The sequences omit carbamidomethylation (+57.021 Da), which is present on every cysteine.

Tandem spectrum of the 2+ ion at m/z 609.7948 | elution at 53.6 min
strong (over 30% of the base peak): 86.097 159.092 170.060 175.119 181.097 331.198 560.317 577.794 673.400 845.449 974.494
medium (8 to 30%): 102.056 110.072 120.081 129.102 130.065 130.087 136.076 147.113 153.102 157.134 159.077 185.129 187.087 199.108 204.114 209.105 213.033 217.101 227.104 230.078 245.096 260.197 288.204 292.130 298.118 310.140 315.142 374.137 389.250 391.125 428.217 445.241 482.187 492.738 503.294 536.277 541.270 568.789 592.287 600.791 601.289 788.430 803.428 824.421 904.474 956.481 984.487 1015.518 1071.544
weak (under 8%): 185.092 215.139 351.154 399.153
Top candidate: M(ox)PEGDLGNTIR (0.99)
Error: +3.3 ppm
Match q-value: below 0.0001
Source protein: Eukaryotic translation initiation factor 5A-1 (iff-1, P34563)
Residues: 119-129
Taxon: Caenorhabditis elegans
Precursor neutral mass: 1217.575 Da
Stretches of unproven order: none
Marked peaks: 577.794 [p-CH4SO++], 845.449 [y8], 86.097 [imm L/I], 673.400 [y6], 175.119 [y1], 181.097 [b2-CH4SO], 560.317 [y5], 974.494 [y9], 245.096 [b2], 536.277 [y10++], 1071.544 [y10], 310.140 [b3-CH4SO], 601.289 [p-NH3++], 788.430 [y7], 374.137 [b3], 600.791 [p-H2O++], 217.101 [a2], 503.294 [y4], 956.481 [y9-H2O], 288.204 [y2], 482.187 [b5-CH4SO], 102.056 [imm E], 389.250 [y3], 399.153 [int. PEGD]
Another precursor seems to contribute: WQTTGSINPSK [z=2] - 147.113 [y1], 331.198 [y3], 445.241 [y4], 803.428 [y8], 904.474 [y9]

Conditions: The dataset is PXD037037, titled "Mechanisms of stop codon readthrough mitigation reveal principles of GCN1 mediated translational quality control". The study's record names Caenorhabditis elegans and Homo sapiens. Enzyme: trypsin. Instrument: Q Exactive HF (fragmentation by HCD).